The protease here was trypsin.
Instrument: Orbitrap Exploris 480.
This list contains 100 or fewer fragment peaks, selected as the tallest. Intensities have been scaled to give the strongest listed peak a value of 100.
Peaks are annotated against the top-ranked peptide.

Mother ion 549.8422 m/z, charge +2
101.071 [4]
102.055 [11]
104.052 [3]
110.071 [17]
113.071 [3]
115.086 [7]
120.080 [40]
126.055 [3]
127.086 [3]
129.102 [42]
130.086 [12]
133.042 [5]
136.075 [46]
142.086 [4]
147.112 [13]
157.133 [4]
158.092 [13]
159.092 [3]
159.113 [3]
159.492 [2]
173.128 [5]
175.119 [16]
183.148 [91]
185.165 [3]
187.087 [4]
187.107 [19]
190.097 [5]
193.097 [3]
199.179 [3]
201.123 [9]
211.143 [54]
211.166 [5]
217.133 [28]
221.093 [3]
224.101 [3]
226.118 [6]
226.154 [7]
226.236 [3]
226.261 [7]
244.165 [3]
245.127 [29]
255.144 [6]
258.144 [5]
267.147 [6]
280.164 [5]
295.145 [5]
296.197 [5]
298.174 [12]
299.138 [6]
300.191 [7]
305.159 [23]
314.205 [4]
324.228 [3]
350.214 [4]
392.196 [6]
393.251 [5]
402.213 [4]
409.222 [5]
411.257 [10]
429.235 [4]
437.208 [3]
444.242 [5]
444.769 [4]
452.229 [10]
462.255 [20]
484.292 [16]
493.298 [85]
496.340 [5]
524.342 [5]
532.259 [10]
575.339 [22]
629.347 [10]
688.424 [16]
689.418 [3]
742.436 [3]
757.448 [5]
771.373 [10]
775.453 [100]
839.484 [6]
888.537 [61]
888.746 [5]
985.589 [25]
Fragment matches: y1 (147.11), y3 (462.26), y4 (575.34), y5 (688.42), y6 (775.45), y7 (888.54), y7^2 (444.77), y8 (985.59), y8^2 (493.30), b2 (211.14), b3 (324.23), b4 (411.26), b5 (524.34), y1-H2O (129.10), y1-NH3 (130.09), y2-H2O (258.14), y3-H2O (444.24), y6-H2O (757.45), y8-H2O^2 (484.29), b4-H2O (393.25), a2 (183.15), int. LS-CO (173.13), int. LS (201.12), int. PLS-H2O (280.16), int. LSI-H2O (296.20), int. PLS (298.17), int. LK(+58.01) (300.19), int. LSI (314.21), int. LK(+58.01)E (429.24), E immonium (102.06)
Sequences that fit: {"LPLSILK(+58.01)EK": 0.75}
Precursor neutral mass: 1097.670 Da